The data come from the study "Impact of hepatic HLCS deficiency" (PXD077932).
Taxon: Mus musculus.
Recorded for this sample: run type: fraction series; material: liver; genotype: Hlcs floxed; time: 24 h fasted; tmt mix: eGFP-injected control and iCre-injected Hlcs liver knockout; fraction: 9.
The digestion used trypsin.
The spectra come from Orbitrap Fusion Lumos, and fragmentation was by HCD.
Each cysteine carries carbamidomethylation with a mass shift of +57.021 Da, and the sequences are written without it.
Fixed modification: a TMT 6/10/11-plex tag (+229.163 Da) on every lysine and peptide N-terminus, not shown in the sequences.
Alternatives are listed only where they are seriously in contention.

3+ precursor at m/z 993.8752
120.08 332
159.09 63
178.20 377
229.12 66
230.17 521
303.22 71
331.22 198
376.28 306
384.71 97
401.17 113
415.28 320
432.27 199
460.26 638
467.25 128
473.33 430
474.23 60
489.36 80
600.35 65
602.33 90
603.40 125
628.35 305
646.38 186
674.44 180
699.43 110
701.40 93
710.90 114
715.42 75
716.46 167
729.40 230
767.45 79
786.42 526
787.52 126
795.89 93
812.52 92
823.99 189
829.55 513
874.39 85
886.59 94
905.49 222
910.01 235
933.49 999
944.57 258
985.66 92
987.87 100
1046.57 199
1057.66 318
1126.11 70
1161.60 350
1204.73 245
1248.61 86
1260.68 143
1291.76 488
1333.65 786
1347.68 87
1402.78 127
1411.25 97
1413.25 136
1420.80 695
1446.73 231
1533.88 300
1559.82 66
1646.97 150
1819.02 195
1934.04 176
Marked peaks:
m/z 376.28: y1 +K
m/z 473.33: y2 +P
m/z 716.46: y4 +SR
m/z 829.55: y5 +I
m/z 415.28: y5^2+
m/z 944.57: y6 +D
m/z 1057.66: y7 +L
m/z 1204.73: y8 +F
m/z 1291.76: y9 +S
m/z 646.38: y9^2+
m/z 1420.80: y10 +E
m/z 710.90: y10^2+
m/z 1533.88: y11 +I
m/z 767.45: y11^2+
m/z 1646.97: y12 +L
m/z 823.99: y12^2+
m/z 1819.02: y14 +GD
m/z 910.01: y14^2+
m/z 1934.04: y15 +D
m/z 1126.11: y18^2+ +GFI
m/z 1260.68: y21^2+ +PAT
m/z 331.22: b1 +T
m/z 460.26: b2 +E
m/z 628.35: b4 +PA
m/z 729.40: b5 +T
m/z 786.42: b6 +G
m/z 933.49: b7 +F
m/z 1046.57: b8 +I
m/z 1161.60: b9 +D
m/z 1333.65: b11 +GD
m/z 1446.73: b12 +L
m/z 1559.82: b13 +I
m/z 699.43: y4-NH3
m/z 812.52: y5-NH3
m/z 1402.78: y10-H2O
m/z 303.22: a1
m/z 432.27: a2
m/z 600.35: a4
m/z 701.40: a5
m/z 905.49: a7
m/z 987.87: p-H2O^3+
m/z 229.12: int ID
m/z 401.17: int IDGD
m/z 474.23: int PATGF
m/z 120.08: F immonium
m/z 230.17: tag ion
Match: TEPATGFIDGDLIESFLDISRPK (confidence 0.99)
PTMs: only the fixed ones
Chemical formula: C129[13C]8H217N29[15N]2O42
Theoretical neutral mass: 2978.6006 Da
Mass error: +1.0 ppm
Intensity explained: 85%
Bond coverage: 19 of 22
Protein: DNA damage-binding protein 1 (Ddb1, Q3U1J4)
Organism: Mus musculus